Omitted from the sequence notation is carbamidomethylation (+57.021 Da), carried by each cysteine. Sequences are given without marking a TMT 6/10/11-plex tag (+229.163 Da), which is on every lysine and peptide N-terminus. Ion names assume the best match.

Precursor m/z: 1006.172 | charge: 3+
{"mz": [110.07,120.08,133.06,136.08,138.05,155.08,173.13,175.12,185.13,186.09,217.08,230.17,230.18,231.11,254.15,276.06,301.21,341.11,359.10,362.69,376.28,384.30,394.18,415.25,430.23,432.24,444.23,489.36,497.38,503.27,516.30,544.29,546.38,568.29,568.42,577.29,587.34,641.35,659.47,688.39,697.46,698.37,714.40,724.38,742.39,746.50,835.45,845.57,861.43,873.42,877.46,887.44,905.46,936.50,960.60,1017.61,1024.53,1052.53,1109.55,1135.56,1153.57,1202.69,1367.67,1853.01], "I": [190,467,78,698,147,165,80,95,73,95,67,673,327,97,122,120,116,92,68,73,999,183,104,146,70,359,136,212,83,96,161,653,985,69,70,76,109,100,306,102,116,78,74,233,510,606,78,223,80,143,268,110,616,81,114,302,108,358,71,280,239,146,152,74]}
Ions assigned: 376.28 y1; 489.36 y2; 546.38 y3; 659.47 y4; 746.50 y5; 845.57 y6; 960.60 y7; 1017.61 y8; 1202.69 y10; 301.21 b1; 415.25 b2; 544.29 b3; 641.35 b4; 742.39 b5; 905.46 b6; 1052.53 b7; 1153.57 b8; 1367.67 b10; 724.38 b5-18; 887.44 b6-18; 1135.56 b8-18; 516.30 a3; 714.40 a5; 877.46 a6; 1024.53 a7; 186.09 int. GQ; 217.08 int. SE; 276.06 int. DC; 120.08 imm. F; 136.08 imm. Y; 230.17 intact tag
Candidate peptides:
1. ANEPTYFTVDCSEAGQGDVSIGIK: high
Elemental formula: C125[13C]8H208N30[15N]2O45S
Theoretical neutral mass: 3015.4901 Da
Bond coverage: 18 of 23
From protein: Filamin-C (FLNC, Q14315)
Organism: Homo sapiens
Order taken from the database: V9-D10, C11-A14, G15-Q16

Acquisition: The sample was obtained from Homo sapiens. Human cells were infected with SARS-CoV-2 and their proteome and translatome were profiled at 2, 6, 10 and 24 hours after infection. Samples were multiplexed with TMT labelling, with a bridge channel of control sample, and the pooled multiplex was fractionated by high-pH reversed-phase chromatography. Peptides were produced with trypsin as the protease. Which instrument and fragmentation? Q Exactive HF and HCD.